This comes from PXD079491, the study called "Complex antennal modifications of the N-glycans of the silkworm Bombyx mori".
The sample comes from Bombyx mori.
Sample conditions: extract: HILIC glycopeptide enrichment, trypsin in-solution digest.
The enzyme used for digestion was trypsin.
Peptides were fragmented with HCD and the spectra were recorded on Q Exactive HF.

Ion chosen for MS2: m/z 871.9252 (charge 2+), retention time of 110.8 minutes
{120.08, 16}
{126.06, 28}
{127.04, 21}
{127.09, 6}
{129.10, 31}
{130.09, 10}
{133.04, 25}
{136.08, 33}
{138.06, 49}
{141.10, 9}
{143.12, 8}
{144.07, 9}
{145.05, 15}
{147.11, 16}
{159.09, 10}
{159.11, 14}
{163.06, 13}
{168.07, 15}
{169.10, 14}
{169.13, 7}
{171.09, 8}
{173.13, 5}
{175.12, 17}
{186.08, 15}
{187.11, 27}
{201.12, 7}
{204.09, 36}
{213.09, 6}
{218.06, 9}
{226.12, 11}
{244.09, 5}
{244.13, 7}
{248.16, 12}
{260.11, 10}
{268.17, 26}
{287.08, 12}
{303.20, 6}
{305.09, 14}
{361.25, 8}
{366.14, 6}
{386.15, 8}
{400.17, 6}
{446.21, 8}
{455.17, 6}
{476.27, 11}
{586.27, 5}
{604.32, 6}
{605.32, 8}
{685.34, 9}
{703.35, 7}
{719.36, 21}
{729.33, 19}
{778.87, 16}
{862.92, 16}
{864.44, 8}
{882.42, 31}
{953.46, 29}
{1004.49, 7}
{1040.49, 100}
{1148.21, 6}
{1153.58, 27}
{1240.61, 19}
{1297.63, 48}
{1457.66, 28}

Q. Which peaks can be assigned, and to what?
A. y1 +K 147.11 | y2 +T 248.16 | y3 +L 361.25 | y4 +D 476.27 | y5 +E 605.32 | y6 +N 719.36 | y7 +Y 882.42 | y8 +A 953.46 | y9 +S 1040.49 | y10 +I 1153.58 | y11 +S 1240.61 | y12 +G 1297.63 | y13 +C[Carbamidomethyl] 1457.66 | y13++ 729.33 | y14++ +V 778.87 | b2 +VS 187.11 | b4 +VC[Carbamidomethyl] 446.21 | b7 +GSI 703.35 | y1-H2O 129.10 | y1-NH3 130.09 | b2-H2O 169.10 | b3-H2O 268.17 | b7-H2O 685.34 | a2 159.11 | p-H2O++ 862.92 | SI-CO internal 173.13 | SI internal 201.12 | C[Carbamidomethyl]G internal 218.06 | NE internal 244.09 | VC[Carbamidomethyl] internal 260.11 | C[Carbamidomethyl]GS-H2O internal 287.08 | C[Carbamidomethyl]GS internal 305.09 | immonium C(cam) 133.04 | immonium Y 136.08

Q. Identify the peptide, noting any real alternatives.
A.
1. VSVC[Carbamidomethyl]GSISAYNEDLTK: 99%

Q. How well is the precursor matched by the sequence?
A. Theoretical m/z 871.9169; mass error +9.5 ppm.

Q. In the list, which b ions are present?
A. b2, b4 and b7.